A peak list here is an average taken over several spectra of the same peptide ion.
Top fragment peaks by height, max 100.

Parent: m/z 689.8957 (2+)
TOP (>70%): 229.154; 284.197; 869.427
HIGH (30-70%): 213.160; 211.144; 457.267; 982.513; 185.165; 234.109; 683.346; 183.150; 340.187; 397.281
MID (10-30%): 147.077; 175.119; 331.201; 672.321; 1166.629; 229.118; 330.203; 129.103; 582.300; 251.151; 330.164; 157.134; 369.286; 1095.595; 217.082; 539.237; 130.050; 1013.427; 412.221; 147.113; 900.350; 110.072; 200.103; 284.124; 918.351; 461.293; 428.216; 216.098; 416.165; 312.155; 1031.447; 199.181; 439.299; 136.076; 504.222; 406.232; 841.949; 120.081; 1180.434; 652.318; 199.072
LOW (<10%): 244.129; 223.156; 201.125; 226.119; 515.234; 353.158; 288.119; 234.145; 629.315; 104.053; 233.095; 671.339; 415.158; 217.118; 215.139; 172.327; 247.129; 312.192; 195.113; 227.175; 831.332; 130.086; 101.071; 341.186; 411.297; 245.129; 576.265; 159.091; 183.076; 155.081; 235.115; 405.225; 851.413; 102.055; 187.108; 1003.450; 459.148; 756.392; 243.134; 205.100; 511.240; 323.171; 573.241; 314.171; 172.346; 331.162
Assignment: VLALLWTGGHPSK, very high
Backbone bonds with an ion: 9 of 12 | From protein: Alkyl hydroperoxide reductase subunit F (ahpF, P35340) | Residues: 91-103 | Stretches of unproven order: V1-L2, G8-H10
Fragment matches: {"b3": 284.197, "y8": 869.427, "b2": 213.160, "y9": 982.513, "a2": 185.165, "y7": 683.346, "b4": 397.281, "y3": 331.201, "y11": 1166.629, "y1-H2O": 129.103, "y6": 582.300, "a4": 369.286, "y10": 1095.595, "y1": 147.113, "imm H": 110.072, "int TGG": 216.098, "int TGGH": 353.158, "y2": 234.145, "y2-NH3": 217.118, "y1-NH3": 130.086, "int LALL": 411.297, "imm W": 159.091, "y8-H2O": 851.413, "y3-NH3": 314.171}

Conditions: The specimen is from Escherichia coli. Frag. method: HCD.